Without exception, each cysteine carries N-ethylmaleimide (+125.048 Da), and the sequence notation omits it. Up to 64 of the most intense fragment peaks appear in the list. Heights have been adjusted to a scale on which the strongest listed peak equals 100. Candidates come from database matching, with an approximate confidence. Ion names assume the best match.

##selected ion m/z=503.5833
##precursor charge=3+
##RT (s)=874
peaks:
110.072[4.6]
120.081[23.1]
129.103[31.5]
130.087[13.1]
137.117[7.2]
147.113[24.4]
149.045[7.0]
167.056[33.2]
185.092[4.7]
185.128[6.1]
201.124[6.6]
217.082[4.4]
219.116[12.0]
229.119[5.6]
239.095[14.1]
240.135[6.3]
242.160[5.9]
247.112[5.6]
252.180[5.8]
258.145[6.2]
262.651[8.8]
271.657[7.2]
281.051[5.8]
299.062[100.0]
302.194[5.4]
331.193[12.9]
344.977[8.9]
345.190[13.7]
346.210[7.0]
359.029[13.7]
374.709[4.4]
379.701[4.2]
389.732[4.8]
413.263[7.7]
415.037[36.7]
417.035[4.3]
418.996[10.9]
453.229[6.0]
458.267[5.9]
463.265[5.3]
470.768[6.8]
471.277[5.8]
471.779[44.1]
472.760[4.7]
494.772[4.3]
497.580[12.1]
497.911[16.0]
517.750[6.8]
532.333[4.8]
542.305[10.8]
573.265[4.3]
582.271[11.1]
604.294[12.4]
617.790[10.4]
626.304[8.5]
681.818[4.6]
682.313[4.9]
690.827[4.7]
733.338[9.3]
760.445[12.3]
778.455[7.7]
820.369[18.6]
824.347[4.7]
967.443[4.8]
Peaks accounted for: y1 +K (147.11), y3 +AQ (346.21), y5 +EE (604.29), y6 +E (733.34), y7 +S (820.37), y8 +F (967.44), b4 (413.26), b5 +E (542.31), b5++ (271.66), b6++ +F (345.19), b8++ +SE (453.23), b9++ +E (517.75), b10++ +E (582.27), b11++ +A (617.79), b12++ +Q (681.82), y1-H2O (129.10), y1-NH3 (130.09), y2-NH3 (258.15), b5-H2O++ (262.65), b7-H2O++ (379.70), b10-H2O++ (573.27), prec-H2O+++ (497.58), prec-NH3+++ (497.91), imm. F (120.08)
First choice: RAGKEFSEEEAQK
Confidence: very strong, 99%
PTMs: none | Calculated monoisotopic mass: 1507.7267 Da | Error: +0.9 ppm | Matched intensity: 37% | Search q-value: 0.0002 | Protein: Probable methylcrotonoyl-CoA carboxylase beta chain, mitochondrial (Mccc2, Q9V9A7) | Organism: Drosophila melanogaster | Neutral mass: 1507.728 Da | Order taken from the database: R1-K4

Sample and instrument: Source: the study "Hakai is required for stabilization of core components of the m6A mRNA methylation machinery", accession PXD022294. Organism of origin: Drosophila melanogaster. The study asks how the E3 ubiquitin ligase Hakai contributes to the m6A mRNA methyltransferase complex in Drosophila S2R+ cells. Proteome analyses compared Hakai-depleted cells with lacZ dsRNA control cells using SILAC forward and reverse label swaps, and label-free proteomes were acquired for control knockdowns. The sample: strain: S2R+; material: cells; silac mix: Hakai knockdown (heavy) vs lacZ control knockdown (light), forward. The enzyme used for digestion was trypsin. Acquisition: HCD on Q Exactive Plus.